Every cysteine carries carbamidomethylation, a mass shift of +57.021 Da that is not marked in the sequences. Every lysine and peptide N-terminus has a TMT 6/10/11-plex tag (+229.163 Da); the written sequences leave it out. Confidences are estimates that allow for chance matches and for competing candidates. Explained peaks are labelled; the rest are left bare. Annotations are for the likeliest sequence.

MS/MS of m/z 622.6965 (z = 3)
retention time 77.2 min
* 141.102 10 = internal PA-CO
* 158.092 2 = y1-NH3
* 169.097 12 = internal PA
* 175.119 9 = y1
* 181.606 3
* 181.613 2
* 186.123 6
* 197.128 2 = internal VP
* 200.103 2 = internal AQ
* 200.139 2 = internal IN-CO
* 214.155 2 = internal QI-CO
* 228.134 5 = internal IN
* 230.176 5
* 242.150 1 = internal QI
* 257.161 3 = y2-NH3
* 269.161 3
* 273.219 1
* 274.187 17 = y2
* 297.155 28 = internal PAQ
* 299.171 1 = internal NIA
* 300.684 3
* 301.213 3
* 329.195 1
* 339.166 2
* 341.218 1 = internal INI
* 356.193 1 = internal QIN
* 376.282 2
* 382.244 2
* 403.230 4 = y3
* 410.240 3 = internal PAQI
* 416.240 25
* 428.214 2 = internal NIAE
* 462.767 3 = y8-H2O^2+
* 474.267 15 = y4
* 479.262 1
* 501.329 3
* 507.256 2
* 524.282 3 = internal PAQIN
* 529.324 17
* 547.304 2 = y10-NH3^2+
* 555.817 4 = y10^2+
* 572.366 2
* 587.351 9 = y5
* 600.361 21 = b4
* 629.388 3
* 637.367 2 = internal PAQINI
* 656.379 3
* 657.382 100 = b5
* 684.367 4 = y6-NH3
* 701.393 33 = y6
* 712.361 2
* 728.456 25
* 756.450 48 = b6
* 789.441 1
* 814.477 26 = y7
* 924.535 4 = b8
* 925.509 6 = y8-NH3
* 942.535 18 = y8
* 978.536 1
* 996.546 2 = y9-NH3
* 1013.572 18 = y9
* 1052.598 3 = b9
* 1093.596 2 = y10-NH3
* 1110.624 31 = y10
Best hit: ADIAGVPAQINIAEVR, probability 99%
Mods: only the fixed ones
Elemental formula: C79[13C]4H141N22[15N]O25
Calculated monoisotopic mass: 1865.0574 Da
Mass error: +5.5 ppm
Matched intensity: 79%
Protein: Small ribosomal subunit protein uS3 (rpsC, P0A7V5)
Measured neutral mass: 1865.068 Da
Termini: one end was not made by the enzyme

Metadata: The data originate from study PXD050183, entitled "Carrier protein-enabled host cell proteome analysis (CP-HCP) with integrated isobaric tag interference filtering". Material from Escherichia coli was analysed. The proteins had been digested by trypsin. How were the spectra acquired? On Orbitrap Fusion, using HCD.